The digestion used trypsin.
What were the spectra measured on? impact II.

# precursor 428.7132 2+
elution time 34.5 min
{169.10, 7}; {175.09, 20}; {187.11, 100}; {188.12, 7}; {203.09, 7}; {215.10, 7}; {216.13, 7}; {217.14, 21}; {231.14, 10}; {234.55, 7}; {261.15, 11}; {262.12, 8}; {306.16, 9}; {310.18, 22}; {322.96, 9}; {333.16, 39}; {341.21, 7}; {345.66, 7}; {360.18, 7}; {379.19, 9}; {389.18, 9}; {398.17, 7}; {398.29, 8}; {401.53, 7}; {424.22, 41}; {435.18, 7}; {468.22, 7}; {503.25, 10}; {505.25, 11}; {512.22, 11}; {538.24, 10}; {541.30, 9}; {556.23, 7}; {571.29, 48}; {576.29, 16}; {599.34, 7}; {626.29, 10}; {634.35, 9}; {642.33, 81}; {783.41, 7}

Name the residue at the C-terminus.
Lysine (K).

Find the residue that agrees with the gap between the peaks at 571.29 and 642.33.
The peaks are 71.04 apart, matching alanine (A) with residue mass 71.04.

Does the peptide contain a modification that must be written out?
No, there is none to report.

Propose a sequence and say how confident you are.
* DVAFNYK: probable

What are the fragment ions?
y2 = 310.18; y3 = 424.22; y4 = 571.29; y5 = 642.33; b2 = 215.10; a2 = 187.11; internal-AFN = 333.16

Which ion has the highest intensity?
m/z 187.11 = a2; the first 2 residues (DV), charge 1+, minus CO.

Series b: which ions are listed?
b2.

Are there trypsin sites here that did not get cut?
None were missed.